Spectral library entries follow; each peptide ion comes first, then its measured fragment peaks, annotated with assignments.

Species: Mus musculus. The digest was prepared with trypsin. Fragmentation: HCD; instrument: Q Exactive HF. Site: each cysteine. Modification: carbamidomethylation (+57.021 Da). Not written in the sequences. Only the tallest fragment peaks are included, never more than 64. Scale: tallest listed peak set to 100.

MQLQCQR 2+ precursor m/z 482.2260
834.439: 9%
832.405: 20% "y6"
818.397: 5%
815.378: 18% "y6-17"
778.399: 29%
761.387: 7%
704.349: 66% "y5"
696.401: 22%
687.368: 6%
650.346: 19%
591.265: 32% "y4"
563.312: 17%
463.204: 24% "y3"
446.177: 7% "y3-17"
419.228: 9%
396.169: 5%
380.699: 20%
289.095: 4%
286.149: 6% "y2-17"
269.105: 9%
262.139: 6%
260.106: 36% "b2"
243.078: 22% "b2-17"
241.108: 5%
232.108: 4% "a2"
226.156: 4%
225.122: 5%
223.539: 10%
212.102: 8%
196.144: 4%
193.107: 27%
185.127: 6%
175.118: 65% "y1"
173.128: 5%
171.076: 6%
166.060: 4%
159.112: 4%
158.092: 5% "y1-17"
157.133: 44%
153.439: 4%
149.074: 28%
147.112: 28%
143.117: 16%
136.075: 4%
130.086: 21%
129.102: 100%
129.066: 7%
127.086: 5%
120.081: 16%
Estimated probability: 0.99

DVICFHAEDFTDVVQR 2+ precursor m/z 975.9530
1623.716: 21% "y13"
1575.707: 12%
1526.658: 12%
1463.682: 31% "y12"
1460.677: 7%
1356.559: 24%
1316.616: 65% "y11"
1253.616: 30%
1179.564: 100% "y10"
1170.467: 10%
1108.526: 49% "y9"
1090.535: 10%
1087.463: 9% "b9"
1054.440: 10%
1037.449: 8%
979.482: 25% "y8"
966.947: 26% "precursor-18(2+)"
914.498: 7%
882.349: 8%
868.901: 9% "y14(2+)"
864.453: 35% "y7"
843.376: 21% "b7"
812.359: 13% "y13(2+)"
772.344: 23% "b6"
744.343: 11% "a6"
732.357: 8% "y12(2+)"
717.387: 9% "y6"
659.314: 25% "y11(2+) 13C"
658.814: 24% "y11(2+)"
635.283: 8% "b5"
501.314: 42% "y4"
488.220: 9% "b4"
453.211: 9%
445.163: 8% "CFH internal"
402.246: 8% "y3"
397.207: 13%
375.197: 51%
328.187: 26% "b3"
311.171: 40%
304.993: 13%
304.953: 12%
303.177: 10% "y2"
274.120: 9% "IC internal"
260.197: 7%
258.144: 12%
244.166: 7%
228.134: 9% "VQ internal"
227.103: 7%
215.139: 8%
215.102: 58% "b2"
201.123: 20%
197.128: 20%
187.107: 28% "a2"
175.119: 100% "y1"
173.128: 22%
171.112: 9%
169.133: 28%
159.091: 10%
158.092: 8% "y1-17"
147.112: 21%
136.076: 36%
130.086: 9%
129.102: 35%
120.081: 30% "Imm-F"
Estimated probability: 0.99

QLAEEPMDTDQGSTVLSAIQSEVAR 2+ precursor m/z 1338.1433
2234.042: 12% "y21"
2104.997: 97% "y20"
2007.959: 11% "y19"
1877.900: 20%
1876.923: 30% "y18"
1762.870: 27%
1761.898: 43% "y17"
1660.849: 32% "y16"
1545.821: 48% "y15"
1528.794: 21% "y15-17"
1417.761: 67% "y14"
1360.739: 27% "y13"
1329.130: 20% "precursor-18(2+)"
1273.713: 33% "y12"
1172.664: 32% "y11"
1073.592: 100% "y10"
1053.504: 15%
1053.016: 18% "y20(2+)"
1044.493: 8% "y20-17(2+)"
1044.007: 9% "y20-18(2+)"
1014.412: 8%
998.418: 7% "b9-17"
960.509: 98% "y9"
915.353: 7%
897.348: 9%
873.475: 45% "y8"
802.441: 42% "y7"
770.427: 8%
689.359: 70% "y6"
688.259: 20% "PMDTDQ internal"
571.268: 21% "b5"
561.298: 40% "y5"
560.199: 37% "PMDTD internal"
554.248: 20% "b5-17"
553.259: 33% "b5-18"
542.190: 7%
474.264: 13% "y4"
445.175: 18% "PMDT internal"
443.216: 7% "LAEE internal"
442.229: 21% "b4"
427.169: 7%
425.200: 20% "b4-17"
424.218: 22% "b4-18"
345.224: 24% "y3"
344.127: 39% "PMD internal"
330.129: 28% "AEE internal"
313.186: 33% "b3"
312.119: 7% "AEE-18 internal"
296.160: 31% "b3-17"
295.176: 10% "b3-18"
268.164: 10%
259.091: 19% "EE internal"
246.155: 31% "y2"
242.149: 38% "b2"
241.082: 9% "EE-18 internal"
229.099: 8% "PM internal"
225.122: 8% "b2-17"
224.138: 18% "b2-18"
214.154: 36% "a2"
201.105: 8% "PM-28 internal"
201.086: 51% "AE internal"
197.128: 17%
196.144: 15%
175.119: 34% "y1"
Estimated probability: 0.99